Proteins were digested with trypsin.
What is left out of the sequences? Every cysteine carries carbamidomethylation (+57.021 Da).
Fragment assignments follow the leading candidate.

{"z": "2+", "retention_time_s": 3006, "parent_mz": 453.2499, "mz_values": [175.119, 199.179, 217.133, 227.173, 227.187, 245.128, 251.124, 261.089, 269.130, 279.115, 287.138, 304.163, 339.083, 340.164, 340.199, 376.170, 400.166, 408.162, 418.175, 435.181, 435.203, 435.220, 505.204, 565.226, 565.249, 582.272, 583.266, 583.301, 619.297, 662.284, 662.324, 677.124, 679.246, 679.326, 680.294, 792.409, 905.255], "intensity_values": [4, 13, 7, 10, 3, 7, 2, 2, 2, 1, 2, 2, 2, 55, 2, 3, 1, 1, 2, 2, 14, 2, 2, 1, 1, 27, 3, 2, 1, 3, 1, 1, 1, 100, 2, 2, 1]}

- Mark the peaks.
  y1 175.12 | a2 199.18 | internal-PF-CO 217.13 | b2 227.17 | internal-PF 245.13 | internal-FM-CO 251.12 | internal-ME 261.09 | internal-FM 279.12 | y2-NH3 287.14 | y2 304.16 | y5 2+ 340.16 | internal-PFM 376.17 | internal-FME 408.16 | y3-NH3 418.18 | y3 435.20 | y4-NH3 565.25 | y4 582.27 | y5 679.33 | y6 792.41

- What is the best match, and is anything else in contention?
  LLPFMER, high

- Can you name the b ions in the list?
  b2.

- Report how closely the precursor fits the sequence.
  The calculated value is m/z 453.2493, and the resulting error is +1.3 ppm.

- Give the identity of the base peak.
  The identity of the m/z 679.326 peak is y5: the last 5 residues (PFMER), charge 1+.

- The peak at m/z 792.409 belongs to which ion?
  The peak at m/z 792.409 is y6: the last 6 residues (LPFMER), charge 1+.